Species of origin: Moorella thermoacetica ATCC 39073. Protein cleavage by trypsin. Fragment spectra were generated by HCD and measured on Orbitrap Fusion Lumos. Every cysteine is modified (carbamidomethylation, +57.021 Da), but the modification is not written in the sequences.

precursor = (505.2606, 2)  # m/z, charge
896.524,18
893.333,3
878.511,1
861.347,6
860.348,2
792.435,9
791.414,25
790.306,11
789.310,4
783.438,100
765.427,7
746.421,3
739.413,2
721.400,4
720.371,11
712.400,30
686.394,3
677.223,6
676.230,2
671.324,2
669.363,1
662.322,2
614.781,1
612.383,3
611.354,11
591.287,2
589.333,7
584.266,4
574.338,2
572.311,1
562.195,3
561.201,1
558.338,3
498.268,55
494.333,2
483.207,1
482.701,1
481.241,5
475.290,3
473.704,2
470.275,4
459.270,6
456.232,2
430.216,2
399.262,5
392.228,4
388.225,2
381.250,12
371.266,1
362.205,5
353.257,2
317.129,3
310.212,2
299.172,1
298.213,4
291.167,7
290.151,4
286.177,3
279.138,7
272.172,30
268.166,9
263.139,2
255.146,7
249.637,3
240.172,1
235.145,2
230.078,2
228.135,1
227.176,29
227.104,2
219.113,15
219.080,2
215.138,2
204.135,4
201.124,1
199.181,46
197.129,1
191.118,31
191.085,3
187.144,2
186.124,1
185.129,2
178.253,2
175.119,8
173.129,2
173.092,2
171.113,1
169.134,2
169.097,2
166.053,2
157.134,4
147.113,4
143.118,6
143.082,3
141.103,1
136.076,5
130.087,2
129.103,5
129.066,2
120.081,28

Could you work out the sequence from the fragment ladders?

The precursor has m/z 505.2606 and charge 2+, which gives a neutral mass of 1008.507 Da.

y series, reading in from the C-terminus, initial value water plus a proton (19.018):
y1 147.113: +128.095 = K
y2 204.135: +57.022 = G
y3 291.167: +87.032 = S
y4 362.205: +71.038 = A
y5 475.290: +113.085 = L/I
y6 589.333: +114.043 = N
y7 720.371: +131.038 = M
y8 791.414: +71.043 = A
Spacing between the final y ion and MH+: 218.10 = a gap that fits A + F (order open)

Beginning at a proton (1.007), read the b ions from the N-terminus:
b2 219.113: +218.106 = a gap that fits A + F (order open)
b3 290.151: +71.038 = A

Combined: (218.106 Da)AMNLASGK. These steps give only the mass of each gap. Leu and Ile weigh the same, so both are written L.

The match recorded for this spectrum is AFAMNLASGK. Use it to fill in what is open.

The gap of 218.106 is AF, calculated 218.106.
Whole peptide: calculated 1008.506 Da, measured 1008.507.

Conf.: 99%
Peak annotations: 147.113 -> y1; 204.135 -> y2; 291.167 -> y3; 362.205 -> y4; 475.290 -> y5; 589.333 -> y6; 720.371 -> y7; 791.414 -> y8; 219.113 -> b2; 290.151 -> b3; 129.103 -> y1-H2O; 130.087 -> y1-NH3; 186.124 -> y2-H2O; 572.311 -> y6-NH3; 191.118 -> a2; 299.172 -> internal NLA; 317.129 -> internal AMN; 430.216 -> internal AMNL; 120.081 -> imm(F)